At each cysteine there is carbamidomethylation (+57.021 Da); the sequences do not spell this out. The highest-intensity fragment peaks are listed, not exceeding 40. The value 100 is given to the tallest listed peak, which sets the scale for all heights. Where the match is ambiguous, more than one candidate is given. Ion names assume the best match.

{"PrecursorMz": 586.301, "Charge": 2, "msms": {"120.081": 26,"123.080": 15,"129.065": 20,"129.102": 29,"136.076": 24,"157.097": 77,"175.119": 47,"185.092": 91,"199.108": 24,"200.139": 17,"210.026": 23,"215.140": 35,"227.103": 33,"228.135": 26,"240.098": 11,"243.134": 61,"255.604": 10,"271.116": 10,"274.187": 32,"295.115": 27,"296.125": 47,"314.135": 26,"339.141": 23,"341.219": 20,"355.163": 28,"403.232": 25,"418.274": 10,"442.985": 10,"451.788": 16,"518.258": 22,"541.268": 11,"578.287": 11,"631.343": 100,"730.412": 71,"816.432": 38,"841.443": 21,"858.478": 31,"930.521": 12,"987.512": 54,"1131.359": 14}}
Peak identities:
a(2): 157.097
y(1): 175.119
b(2): 185.092
int PQ[+0.9840]-CO: 199.108
int QV-CO: 200.139
int PQ[+0.9840]: 227.103
int QV: 228.135
y(2): 274.187
b(3)-H2O: 296.125
b(3): 314.135
int QVL: 341.219
int PQ[+0.9840]Q: 355.163
y(3): 403.232
y(4): 518.258
b(5): 541.268
y(5): 631.343
y(6): 730.412
y(7)-NH3: 841.443
y(7): 858.478
y(8): 987.512
Interpretation: SPQ[+0.9840]QVLDEVR
Estimated confidence: confident, 99%
PTMs: deamidation on Q3; Molecular formula: C49H82N14O19; Intensity explained: 65%; Bond coverage: 8 of 9; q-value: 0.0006; Protein: Ribulose bisphosphate carboxylase small subunit (cbbS, Q31NB2); Order taken from the database: S1-P2

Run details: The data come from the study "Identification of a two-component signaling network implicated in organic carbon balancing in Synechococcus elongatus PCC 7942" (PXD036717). Material from Synechococcus elongatus PCC 7942 = FACHB-805 was analysed. The sample: strain: PCC 7942; material: cells; genotype: sucrose export strain (CscB-SPS); extract: streptavidin-enriched biotinylated proteins; comparison: RpaA-APEX2 bait versus parent strain without fusion. Proteins were digested with trypsin. Instrument: Q Exactive. Peaks come from MaxQuant's processed lists, in which most multiply charged fragments are given as 1+.